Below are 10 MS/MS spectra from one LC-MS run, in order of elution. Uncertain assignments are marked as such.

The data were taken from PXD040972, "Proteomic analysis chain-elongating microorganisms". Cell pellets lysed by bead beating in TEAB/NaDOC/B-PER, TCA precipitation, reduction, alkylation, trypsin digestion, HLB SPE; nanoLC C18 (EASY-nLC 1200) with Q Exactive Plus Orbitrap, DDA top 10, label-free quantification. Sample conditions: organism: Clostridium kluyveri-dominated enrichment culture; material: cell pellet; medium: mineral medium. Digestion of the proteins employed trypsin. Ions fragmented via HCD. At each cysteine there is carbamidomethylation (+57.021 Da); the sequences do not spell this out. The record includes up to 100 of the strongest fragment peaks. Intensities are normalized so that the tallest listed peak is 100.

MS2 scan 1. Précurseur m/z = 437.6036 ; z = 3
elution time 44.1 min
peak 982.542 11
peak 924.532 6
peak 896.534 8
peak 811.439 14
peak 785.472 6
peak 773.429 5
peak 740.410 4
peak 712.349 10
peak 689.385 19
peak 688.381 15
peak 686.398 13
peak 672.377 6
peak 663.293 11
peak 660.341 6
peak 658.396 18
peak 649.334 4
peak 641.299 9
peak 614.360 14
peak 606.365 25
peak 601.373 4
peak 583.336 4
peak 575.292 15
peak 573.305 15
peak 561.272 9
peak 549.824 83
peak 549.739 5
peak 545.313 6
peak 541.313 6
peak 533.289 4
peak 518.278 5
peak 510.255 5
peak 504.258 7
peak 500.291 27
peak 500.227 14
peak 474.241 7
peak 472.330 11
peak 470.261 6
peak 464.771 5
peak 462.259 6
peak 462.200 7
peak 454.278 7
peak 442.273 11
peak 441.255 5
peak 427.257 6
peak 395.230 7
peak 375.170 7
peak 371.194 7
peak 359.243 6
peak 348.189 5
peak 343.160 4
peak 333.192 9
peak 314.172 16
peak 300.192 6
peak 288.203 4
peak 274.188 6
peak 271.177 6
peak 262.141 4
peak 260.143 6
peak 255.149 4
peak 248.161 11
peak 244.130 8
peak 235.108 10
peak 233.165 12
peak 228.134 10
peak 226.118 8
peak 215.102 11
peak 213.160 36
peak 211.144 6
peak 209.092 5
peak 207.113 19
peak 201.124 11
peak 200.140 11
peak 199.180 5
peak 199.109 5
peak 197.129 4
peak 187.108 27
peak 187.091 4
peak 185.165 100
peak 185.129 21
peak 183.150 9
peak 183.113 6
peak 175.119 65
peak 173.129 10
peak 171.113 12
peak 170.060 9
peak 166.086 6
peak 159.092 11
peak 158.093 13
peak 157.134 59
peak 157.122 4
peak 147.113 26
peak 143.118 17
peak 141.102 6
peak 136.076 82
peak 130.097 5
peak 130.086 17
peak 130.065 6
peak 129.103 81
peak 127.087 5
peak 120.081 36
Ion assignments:
| m/z | ion |
|---|---|
| 158.093 | y1-NH3+ |
| 175.119 | y1+ |
| 185.165 | a2+ |
| 213.160 | b2+ |
| 271.177 | y2-NH3+ |
| 288.203 | y2+ |
| 314.172 | EIA internal |
| 359.243 | y3+ |
| 371.194 | GEIA internal |
| 427.257 | EIAI internal |
| 441.255 | VANR internal |
| 464.771 | y8++ |
| 472.330 | y4+ |
| 500.291 | y9++ |
| 541.313 | y10-NH3++ |
| 549.824 | y10++ |
| 601.373 | y5+ |
| 606.365 | y11++ |
| 658.396 | y6+ |
| 982.542 | y9-NH3+ |
Peptide call: VLVANRGEIAIR
Confidence: 99%
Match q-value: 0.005

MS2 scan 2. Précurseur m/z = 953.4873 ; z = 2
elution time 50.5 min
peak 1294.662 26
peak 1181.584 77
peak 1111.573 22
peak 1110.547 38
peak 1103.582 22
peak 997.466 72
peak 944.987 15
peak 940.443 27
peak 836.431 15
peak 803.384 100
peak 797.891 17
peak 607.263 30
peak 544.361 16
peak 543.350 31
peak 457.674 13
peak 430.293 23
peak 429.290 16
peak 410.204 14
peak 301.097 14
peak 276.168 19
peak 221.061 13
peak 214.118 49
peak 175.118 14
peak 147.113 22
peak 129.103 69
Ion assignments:
| m/z | ion |
|---|---|
| 175.118 | y1+ |
| 214.118 | b2+ |
| 410.204 | b4-NH3+ |
| 607.263 | y6+ |
| 803.384 | y8+ |
| 940.443 | y9+ |
| 944.987 | parent-NH3++ |
| 997.466 | y10+ |
| 1103.582 | b12+ |
| 1110.547 | y11+ |
| 1181.584 | y12+ |
| 1294.662 | y13+ |
Peptide call: VNVNGGAIALGHPVGCSGAR
Confidence: 90%
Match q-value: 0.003

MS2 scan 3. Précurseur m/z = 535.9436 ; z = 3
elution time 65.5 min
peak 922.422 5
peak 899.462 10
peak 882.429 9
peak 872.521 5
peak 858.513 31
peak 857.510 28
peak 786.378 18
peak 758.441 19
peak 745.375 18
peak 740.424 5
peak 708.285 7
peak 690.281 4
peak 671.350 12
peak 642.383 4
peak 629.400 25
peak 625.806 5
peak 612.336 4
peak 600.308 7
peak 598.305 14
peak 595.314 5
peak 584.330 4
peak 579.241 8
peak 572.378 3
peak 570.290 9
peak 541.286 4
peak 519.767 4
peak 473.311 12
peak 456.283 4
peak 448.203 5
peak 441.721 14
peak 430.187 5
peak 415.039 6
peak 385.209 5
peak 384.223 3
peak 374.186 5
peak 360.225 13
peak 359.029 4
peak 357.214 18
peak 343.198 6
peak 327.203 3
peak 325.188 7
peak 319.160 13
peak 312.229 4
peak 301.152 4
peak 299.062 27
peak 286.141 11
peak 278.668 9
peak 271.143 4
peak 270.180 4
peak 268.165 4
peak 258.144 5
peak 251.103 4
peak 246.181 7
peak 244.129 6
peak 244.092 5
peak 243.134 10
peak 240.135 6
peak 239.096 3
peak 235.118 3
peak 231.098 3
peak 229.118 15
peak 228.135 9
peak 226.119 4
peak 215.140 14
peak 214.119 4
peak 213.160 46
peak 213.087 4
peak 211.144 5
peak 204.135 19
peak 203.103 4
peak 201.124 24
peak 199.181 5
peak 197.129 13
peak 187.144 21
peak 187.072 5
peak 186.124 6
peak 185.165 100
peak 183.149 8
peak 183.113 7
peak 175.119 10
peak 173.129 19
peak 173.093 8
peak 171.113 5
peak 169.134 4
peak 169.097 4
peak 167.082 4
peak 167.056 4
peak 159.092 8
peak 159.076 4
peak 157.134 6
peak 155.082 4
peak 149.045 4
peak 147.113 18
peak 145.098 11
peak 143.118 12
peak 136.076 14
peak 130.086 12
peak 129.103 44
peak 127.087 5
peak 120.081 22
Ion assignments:
| m/z | ion |
|---|---|
| 120.081 | imm. F |
| 175.119 | y1+ |
| 197.129 | a2+ |
| 271.143 | y4++ |
| 441.721 | y7++ |
| 519.767 | y9++ |
| 541.286 | y4+ |
| 570.290 | y10++ |
| 598.305 | y5+ |
| 625.806 | y11-H2O++ |
| 745.375 | y6+ |
| 882.429 | y7+ |
Peptide call: [Gln->pyro-Glu]-QLLETGVHFGHQTR
Confidence: 90%
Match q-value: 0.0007

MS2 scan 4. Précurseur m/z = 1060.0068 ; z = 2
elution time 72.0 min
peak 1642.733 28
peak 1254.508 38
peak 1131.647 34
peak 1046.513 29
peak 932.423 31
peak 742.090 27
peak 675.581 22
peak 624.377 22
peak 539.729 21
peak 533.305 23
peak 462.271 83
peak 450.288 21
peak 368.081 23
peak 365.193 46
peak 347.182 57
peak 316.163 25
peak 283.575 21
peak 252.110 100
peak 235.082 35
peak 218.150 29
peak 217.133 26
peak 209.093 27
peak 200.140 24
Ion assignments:
| m/z | ion |
|---|---|
| 200.140 | y2-H2O+ |
| 218.150 | y2+ |
| 235.082 | b2-NH3+ |
| 252.110 | b2+ |
| 316.163 | APF internal |
| 347.182 | b3-H2O+ |
| 365.193 | b3+ |
| 462.271 | y4+ |
| 533.305 | y5+ |
Peptide call: HNIISNASCTTNCLAPFAK
Confidence: 90%
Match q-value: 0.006

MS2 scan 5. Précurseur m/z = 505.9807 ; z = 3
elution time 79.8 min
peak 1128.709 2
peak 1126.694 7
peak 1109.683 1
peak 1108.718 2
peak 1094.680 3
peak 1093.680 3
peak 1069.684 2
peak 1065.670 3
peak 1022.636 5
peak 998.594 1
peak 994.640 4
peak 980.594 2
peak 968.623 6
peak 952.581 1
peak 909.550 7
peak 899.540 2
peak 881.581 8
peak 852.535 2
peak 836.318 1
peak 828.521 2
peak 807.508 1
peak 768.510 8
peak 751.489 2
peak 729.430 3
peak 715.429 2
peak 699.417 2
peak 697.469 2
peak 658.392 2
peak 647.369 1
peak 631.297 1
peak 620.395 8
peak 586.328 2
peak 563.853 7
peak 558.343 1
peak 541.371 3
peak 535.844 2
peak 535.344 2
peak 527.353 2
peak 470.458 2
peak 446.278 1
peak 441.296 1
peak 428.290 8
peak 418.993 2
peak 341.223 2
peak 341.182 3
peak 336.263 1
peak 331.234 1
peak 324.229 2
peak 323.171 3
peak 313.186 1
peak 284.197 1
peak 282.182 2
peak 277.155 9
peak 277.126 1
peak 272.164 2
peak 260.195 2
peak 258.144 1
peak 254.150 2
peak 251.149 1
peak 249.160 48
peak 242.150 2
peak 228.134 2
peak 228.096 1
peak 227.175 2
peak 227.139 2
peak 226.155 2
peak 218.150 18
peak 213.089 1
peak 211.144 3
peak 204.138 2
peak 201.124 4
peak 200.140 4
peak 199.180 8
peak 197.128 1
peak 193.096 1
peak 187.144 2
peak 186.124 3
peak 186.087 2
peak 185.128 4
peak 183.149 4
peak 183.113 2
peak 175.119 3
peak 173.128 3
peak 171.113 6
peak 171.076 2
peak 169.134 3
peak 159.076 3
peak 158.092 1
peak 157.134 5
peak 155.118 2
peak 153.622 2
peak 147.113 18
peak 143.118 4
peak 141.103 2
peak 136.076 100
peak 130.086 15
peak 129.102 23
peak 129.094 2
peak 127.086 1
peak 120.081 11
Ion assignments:
| m/z | ion |
|---|---|
| 129.102 | y1-H2O+ |
| 130.086 | y1-NH3+ |
| 136.076 | imm. Y |
| 143.118 | LG-CO internal |
| 147.113 | y1+ |
| 157.134 | IA-CO internal |
| 159.076 | GT internal |
| 171.113 | LG internal |
| 183.149 | PL-CO internal |
| 185.128 | IA internal |
| 199.180 | LL-CO internal |
| 200.140 | y2-H2O+ |
| 201.124 | y2-NH3+ |
| 211.144 | PL internal |
| 218.150 | y2+ |
| 227.175 | LL internal |
| 249.160 | a2+ |
| 277.155 | b2+ |
| 284.197 | LLG internal |
| 324.229 | PLI internal |
| 331.234 | y3+ |
| 441.296 | y8++ |
| 535.344 | y10++ |
| 535.844 | y10++ isotope |
| 541.371 | y5+ |
| 563.853 | y11++ |
| 620.395 | y12++ |
| 697.469 | y6+ |
| 751.489 | y7-NH3+ |
| 768.510 | y7+ |
| 881.581 | y8+ |
| 968.623 | y9+ |
| 1069.684 | y10+ |
| 1109.683 | y11-NH3+ |
| 1126.694 | y11+ |
Peptide call: YLLGTSIARPLIAK
Confidence: 99%
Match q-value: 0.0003

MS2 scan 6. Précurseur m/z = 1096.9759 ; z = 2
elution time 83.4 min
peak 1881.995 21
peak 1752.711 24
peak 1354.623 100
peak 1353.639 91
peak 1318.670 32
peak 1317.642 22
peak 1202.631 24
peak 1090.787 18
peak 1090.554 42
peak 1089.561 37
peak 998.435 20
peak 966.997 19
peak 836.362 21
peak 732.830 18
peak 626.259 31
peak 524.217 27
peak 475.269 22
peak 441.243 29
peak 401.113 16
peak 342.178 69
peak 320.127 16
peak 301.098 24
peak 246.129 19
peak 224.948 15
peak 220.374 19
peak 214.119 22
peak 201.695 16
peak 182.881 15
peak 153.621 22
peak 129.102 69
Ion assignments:
| m/z | ion |
|---|---|
| 129.102 | y1-H2O+ |
| 214.119 | b2+ |
| 342.178 | b3+ |
| 441.243 | b4+ |
| 524.217 | y4+ |
| 1752.711 | y15+ |
Peptide call: VNQVCIGSCTNSSYVDMMK
Confidence: 60%

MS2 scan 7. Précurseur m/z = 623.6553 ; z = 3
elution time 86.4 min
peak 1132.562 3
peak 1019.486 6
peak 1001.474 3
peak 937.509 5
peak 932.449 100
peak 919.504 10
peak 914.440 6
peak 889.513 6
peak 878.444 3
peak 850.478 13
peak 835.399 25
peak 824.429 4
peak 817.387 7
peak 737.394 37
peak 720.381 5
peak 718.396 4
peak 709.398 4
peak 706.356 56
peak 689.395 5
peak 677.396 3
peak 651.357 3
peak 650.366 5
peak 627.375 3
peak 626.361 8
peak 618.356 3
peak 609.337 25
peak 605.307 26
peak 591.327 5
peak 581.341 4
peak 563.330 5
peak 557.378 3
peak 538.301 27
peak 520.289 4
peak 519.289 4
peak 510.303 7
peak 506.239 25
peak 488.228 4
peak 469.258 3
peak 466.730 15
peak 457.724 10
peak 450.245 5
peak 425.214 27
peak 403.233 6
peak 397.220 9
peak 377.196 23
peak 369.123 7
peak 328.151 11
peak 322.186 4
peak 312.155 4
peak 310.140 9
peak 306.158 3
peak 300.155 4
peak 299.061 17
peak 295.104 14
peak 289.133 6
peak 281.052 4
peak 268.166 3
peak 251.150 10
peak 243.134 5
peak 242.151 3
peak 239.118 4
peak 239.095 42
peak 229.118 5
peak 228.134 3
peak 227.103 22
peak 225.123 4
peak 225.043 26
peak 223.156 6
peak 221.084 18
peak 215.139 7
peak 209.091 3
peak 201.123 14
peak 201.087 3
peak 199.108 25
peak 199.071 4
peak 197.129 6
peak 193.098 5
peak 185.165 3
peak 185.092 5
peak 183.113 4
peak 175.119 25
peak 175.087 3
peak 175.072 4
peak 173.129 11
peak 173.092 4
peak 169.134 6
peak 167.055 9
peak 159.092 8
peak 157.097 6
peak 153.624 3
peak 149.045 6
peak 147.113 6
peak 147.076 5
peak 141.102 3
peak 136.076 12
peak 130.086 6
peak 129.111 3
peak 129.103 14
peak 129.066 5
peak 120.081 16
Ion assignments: none
Peptide call: no confident match

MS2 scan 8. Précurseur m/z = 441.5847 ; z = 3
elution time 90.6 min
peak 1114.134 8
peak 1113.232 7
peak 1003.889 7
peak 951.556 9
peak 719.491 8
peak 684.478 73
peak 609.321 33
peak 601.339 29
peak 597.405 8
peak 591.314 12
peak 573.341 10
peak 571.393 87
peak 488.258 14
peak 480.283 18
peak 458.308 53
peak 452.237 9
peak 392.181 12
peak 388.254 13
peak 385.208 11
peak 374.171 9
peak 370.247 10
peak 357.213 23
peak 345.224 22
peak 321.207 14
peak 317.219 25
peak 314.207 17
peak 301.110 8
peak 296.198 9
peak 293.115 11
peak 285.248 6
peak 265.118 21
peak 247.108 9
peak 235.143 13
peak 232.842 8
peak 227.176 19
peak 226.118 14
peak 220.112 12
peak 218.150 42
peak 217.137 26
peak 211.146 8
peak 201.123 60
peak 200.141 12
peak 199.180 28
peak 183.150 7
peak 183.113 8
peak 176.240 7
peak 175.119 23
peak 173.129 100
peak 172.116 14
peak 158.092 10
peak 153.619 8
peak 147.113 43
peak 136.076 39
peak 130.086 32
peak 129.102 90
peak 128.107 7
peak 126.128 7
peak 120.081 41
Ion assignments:
| m/z | ion |
|---|---|
| 129.102 | y1-H2O+ |
| 130.086 | y1-NH3+ |
| 136.076 | imm. Y |
| 147.113 | y1+ |
| 200.141 | y2-H2O+ |
| 201.123 | y2-NH3+ |
| 217.137 | a2+ |
| 218.150 | y2+ |
| 317.219 | y3+ |
| 357.213 | LKD internal |
| 374.171 | EYV-H2O internal |
| 392.181 | EYV internal |
| 480.283 | y4+ |
| 488.258 | b4+ |
| 573.341 | a5+ |
| 591.314 | y5-H2O+ |
| 601.339 | b5+ |
| 609.321 | y5+ |
Peptide call: MLKDLIEYVAK
Confidence: 99%
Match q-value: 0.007

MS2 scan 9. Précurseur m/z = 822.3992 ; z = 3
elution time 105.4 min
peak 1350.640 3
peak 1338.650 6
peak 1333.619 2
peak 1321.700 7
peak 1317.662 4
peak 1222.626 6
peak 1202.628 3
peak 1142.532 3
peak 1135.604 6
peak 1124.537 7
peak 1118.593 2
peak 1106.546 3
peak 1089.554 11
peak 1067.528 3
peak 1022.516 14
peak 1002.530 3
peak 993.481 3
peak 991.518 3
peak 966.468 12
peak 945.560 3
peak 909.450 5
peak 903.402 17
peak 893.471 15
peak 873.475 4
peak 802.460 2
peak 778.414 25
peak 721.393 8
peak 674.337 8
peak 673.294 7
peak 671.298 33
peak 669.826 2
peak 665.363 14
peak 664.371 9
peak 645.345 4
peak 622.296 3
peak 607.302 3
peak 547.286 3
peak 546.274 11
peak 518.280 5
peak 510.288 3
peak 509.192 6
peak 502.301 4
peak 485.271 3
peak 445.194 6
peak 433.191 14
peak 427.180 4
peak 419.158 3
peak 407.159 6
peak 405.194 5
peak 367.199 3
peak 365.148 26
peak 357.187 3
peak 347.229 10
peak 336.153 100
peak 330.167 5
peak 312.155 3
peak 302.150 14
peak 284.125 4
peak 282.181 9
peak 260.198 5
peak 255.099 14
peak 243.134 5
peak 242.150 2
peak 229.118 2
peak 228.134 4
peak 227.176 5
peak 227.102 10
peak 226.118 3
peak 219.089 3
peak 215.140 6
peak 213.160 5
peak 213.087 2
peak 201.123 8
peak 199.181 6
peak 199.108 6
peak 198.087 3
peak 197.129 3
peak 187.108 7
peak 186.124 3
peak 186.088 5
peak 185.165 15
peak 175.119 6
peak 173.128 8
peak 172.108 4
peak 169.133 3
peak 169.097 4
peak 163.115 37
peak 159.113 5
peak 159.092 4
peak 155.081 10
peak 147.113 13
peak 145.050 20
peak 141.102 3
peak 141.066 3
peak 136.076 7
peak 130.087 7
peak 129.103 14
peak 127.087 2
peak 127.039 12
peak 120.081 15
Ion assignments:
| m/z | ion |
|---|---|
| 120.081 | imm. F |
| 129.103 | y1-H2O+ |
| 130.087 | y1-NH3+ |
| 136.076 | imm. Y |
| 147.113 | y1+ |
| 185.165 | a2+ |
| 213.160 | b2+ |
| 260.198 | y2+ |
| 347.229 | y3+ |
| 510.288 | y4+ |
| 645.345 | b6+ |
| 664.371 | y6+ |
| 721.393 | y7+ |
| 778.414 | y8+ |
| 909.450 | y9+ |
| 966.468 | y10+ |
| 1067.528 | y11+ |
| 1106.546 | y12-H2O+ |
| 1124.537 | y12+ |
| 1333.619 | y14-NH3+ |
| 1350.640 | y14+ |
Peptide call: VIPGFMIQGGDPEGTGMGGPGYSIK
Confidence: 99%
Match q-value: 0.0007

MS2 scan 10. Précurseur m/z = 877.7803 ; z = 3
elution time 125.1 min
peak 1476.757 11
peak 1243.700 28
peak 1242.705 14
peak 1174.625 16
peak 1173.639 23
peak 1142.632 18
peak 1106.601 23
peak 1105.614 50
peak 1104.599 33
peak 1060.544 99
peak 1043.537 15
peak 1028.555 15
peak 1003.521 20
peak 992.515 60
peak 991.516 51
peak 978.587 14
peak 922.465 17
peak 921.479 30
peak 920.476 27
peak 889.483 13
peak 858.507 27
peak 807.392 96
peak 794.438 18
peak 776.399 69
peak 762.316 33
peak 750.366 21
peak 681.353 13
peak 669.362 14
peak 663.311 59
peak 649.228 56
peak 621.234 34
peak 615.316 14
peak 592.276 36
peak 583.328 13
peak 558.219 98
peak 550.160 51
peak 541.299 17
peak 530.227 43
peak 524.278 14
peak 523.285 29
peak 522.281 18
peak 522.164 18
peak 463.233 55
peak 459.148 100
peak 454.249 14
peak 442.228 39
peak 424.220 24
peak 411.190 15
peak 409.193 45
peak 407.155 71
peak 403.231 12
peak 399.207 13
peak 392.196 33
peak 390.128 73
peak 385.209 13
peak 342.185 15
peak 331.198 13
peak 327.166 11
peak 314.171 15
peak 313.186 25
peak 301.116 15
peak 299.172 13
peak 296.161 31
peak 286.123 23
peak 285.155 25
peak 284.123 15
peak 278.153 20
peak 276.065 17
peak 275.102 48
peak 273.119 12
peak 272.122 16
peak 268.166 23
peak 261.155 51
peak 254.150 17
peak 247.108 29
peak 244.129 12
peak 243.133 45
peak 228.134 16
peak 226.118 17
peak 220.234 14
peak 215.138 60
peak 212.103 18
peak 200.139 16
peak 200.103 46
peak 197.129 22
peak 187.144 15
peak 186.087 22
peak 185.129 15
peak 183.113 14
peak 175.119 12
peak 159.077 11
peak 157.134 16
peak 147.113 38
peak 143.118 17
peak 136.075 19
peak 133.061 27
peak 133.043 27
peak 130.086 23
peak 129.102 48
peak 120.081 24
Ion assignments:
| m/z | ion |
|---|---|
| 129.102 | y1-H2O+ |
| 130.086 | y1-NH3+ |
| 147.113 | y1+ |
| 215.138 | a2+ |
| 243.133 | b2+ |
| 244.129 | y2-NH3+ |
| 261.155 | y2+ |
| 272.122 | AEA internal |
| 273.119 | SAN internal |
| 285.155 | QVG internal |
| 296.161 | b3-H2O+ |
| 299.172 | AQV internal |
| 313.186 | IAQ internal |
| 314.171 | b3+ |
| 385.209 | IAEA internal |
| 392.196 | y3+ |
| 424.220 | b4-H2O+ |
| 442.228 | b4+ |
| 463.233 | y4+ |
| 523.285 | b5-H2O+ |
| 541.299 | b5+ |
| 592.276 | y5+ |
| 663.311 | y6+ |
| 681.353 | b7-H2O+ |
| 776.399 | y7+ |
| 794.438 | b8-H2O+ |
| 889.483 | y8+ |
| 1003.521 | y9+ |
| 1060.544 | y10+ |
| 1173.639 | y11+ |
Peptide call: EIAQVGTISANSDATIGNIIAEAMNK
Confidence: 99%
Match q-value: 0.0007